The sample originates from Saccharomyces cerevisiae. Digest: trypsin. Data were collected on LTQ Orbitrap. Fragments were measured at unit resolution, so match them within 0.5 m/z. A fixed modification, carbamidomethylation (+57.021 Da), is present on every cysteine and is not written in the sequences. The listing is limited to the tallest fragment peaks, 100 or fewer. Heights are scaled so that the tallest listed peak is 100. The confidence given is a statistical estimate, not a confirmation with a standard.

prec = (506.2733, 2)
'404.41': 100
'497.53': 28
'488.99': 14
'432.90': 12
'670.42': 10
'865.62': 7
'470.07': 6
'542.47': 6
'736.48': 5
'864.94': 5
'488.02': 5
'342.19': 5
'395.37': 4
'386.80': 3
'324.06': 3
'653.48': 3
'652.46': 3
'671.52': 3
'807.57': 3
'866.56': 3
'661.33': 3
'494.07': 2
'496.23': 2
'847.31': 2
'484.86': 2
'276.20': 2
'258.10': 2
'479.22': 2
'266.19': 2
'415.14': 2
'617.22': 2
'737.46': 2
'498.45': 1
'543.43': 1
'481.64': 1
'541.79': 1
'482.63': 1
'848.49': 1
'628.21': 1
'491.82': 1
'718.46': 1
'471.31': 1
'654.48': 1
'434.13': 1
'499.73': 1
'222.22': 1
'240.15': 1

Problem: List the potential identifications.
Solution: FGHQFLEK[+6.0201] (high, 99%)

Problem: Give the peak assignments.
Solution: 395.37 -> y3; 542.47 -> y4; 670.42 -> y5; 807.57 -> y6; 404.41 -> y6++; 432.90 -> y7++; 342.19 -> b3; 652.46 -> y5-H2O; 653.48 -> y5-NH3; 324.06 -> b3-H2O; 497.53 -> p-H2O++; 543.43 -> y4 M+1; 654.48 -> y5-NH3 M+1; 671.52 -> y5 M+1

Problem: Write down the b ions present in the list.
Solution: b3.

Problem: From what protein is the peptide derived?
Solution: Protein PXR1 (PXR1, P53335), residues 28 to 35.

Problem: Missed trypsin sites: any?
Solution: None present.